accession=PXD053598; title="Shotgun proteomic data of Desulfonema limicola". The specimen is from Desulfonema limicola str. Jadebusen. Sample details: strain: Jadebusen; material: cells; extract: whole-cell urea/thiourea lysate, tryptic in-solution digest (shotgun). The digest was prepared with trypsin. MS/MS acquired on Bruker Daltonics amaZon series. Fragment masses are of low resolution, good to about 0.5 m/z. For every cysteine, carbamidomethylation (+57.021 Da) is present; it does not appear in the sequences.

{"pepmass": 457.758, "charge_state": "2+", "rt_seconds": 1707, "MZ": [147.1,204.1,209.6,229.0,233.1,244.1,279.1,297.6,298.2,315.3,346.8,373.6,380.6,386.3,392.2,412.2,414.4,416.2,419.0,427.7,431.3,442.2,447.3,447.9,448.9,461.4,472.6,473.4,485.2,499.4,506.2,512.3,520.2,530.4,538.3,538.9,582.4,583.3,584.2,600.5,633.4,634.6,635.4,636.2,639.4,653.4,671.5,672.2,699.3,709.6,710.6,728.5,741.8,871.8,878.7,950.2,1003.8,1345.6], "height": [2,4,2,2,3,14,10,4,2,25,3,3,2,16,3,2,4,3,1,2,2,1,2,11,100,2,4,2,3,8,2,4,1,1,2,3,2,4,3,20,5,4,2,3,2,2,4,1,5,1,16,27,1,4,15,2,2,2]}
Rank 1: ADQTLAAPK - near certain
Chemical formula: C39H67N11O14 | Theoretical neutral mass: 913.4869 Da | Intensity explained: 62% | Bond coverage: 5 of 8 | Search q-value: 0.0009 | Protein match: Transferase I domain-containing protein (dnl_18840, A0A975B6A1) | Position in protein: 420-428 | Organism: Desulfonema limicola
Annotated peaks: {"448.9": "prec-18^2", "728.5": "y7", "315.3": "y3 or b3", "600.5": "y6", "710.6": "y7-18", "386.3": "y4", "244.1": "y2", "499.4": "y5", "671.5": "b7", "512.3": "b5-17", "416.2": "b4", "653.4": "b7-18"}